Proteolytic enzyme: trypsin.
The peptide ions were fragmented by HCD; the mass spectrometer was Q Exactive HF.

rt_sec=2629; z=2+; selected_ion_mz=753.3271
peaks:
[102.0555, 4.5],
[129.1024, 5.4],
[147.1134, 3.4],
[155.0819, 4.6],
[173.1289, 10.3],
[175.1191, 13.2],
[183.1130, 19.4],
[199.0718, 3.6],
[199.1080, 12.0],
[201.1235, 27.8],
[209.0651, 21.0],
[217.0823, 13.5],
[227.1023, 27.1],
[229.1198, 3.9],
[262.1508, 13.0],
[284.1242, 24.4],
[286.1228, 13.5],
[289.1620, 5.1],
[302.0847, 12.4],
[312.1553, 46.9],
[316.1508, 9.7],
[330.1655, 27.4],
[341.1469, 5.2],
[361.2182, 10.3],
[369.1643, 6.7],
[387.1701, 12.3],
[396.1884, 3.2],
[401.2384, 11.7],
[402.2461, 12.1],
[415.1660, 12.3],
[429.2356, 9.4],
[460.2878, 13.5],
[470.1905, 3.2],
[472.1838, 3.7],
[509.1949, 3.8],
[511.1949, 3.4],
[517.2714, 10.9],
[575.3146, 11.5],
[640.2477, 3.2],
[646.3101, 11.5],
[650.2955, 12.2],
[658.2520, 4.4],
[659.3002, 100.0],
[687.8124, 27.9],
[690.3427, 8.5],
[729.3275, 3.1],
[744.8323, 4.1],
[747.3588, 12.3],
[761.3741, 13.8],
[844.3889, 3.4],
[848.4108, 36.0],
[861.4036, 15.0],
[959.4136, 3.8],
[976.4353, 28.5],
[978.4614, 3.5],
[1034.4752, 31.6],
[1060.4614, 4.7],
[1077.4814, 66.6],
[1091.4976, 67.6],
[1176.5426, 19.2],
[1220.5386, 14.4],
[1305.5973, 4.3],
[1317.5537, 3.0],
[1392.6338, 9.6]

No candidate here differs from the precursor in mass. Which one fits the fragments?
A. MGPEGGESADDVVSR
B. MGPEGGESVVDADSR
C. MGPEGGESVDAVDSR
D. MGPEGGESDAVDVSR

A. Matched b and y ions: 17 for A, 13 for B, 13 for C and 15 for D.

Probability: 99%
Annotated peaks:
659.3002,y13++
1091.4976,y11
848.4108,y8
1034.4752,y10
687.8124,y14++
227.1023,int PE
284.1242,int GPE
1220.5386,y12
761.3741,y7
286.1228,b3
460.2878,y4
217.0823,int ES
175.1191,y1
262.1508,y2
387.1701,a4
415.1660,b4
650.2955,y13-H2O++
199.1080,int PE-CO
575.3146,y5
361.2182,y3
690.3427,y6
341.1469,int GPEG
155.0819,int GP
102.0555,immonium E
658.2520,b7
472.1838,b5
199.0718,int ES-H2O
511.1949,b6-H2O
470.1905,int PEGGE